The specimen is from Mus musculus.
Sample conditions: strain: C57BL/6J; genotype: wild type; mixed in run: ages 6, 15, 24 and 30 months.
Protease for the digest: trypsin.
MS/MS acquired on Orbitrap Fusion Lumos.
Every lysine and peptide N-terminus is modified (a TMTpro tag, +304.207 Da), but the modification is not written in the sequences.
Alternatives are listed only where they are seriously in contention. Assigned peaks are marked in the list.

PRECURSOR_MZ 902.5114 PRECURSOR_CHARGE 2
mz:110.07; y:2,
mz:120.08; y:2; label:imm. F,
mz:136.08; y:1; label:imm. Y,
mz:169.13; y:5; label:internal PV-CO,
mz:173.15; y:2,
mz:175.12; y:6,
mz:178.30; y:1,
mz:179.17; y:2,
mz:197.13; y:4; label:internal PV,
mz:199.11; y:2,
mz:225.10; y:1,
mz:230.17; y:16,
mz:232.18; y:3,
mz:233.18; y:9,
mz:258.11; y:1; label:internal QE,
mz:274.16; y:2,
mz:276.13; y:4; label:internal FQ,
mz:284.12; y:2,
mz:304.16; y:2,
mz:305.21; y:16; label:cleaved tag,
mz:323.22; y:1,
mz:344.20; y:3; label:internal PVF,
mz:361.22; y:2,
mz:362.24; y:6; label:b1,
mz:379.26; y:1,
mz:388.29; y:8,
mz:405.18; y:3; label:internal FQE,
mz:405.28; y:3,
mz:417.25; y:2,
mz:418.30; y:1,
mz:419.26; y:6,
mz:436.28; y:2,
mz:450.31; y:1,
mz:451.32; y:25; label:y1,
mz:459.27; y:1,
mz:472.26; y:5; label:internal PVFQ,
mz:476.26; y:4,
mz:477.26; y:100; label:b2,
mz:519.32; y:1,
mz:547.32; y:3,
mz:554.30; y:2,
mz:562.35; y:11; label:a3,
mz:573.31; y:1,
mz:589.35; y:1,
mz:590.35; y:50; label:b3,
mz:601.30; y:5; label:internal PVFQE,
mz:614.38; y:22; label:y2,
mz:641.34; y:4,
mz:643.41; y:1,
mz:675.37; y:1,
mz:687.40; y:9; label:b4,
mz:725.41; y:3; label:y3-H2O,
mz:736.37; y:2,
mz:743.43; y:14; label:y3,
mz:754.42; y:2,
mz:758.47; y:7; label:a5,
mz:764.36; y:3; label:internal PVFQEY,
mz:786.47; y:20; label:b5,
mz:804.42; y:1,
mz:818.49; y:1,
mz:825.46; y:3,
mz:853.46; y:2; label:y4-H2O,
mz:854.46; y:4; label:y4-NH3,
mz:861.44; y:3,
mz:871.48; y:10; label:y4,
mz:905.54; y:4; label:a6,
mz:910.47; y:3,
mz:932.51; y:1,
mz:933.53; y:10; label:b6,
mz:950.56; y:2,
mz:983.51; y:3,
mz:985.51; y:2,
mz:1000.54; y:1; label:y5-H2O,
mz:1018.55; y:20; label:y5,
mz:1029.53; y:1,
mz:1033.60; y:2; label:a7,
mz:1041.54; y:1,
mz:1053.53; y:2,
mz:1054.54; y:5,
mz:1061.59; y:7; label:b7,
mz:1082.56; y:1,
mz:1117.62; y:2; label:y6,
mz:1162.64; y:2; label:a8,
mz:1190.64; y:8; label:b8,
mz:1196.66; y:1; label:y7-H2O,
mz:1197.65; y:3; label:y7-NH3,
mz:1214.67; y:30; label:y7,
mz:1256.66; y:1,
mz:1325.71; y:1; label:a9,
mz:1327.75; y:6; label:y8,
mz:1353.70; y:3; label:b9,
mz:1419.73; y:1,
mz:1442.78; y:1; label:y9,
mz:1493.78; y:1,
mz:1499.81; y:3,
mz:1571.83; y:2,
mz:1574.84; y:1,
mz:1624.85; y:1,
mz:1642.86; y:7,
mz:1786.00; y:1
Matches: {"GDIPVFQEYK": "very high, 99%"}
Mods: only the fixed ones
Molecular formula: C72[13C]14H132N14[15N]4O23
Bond coverage: 9 of 9
Source protein: Cytochrome P450 2E1 (Cyp2e1, Q05421)
Measured neutral mass: 1803.008 Da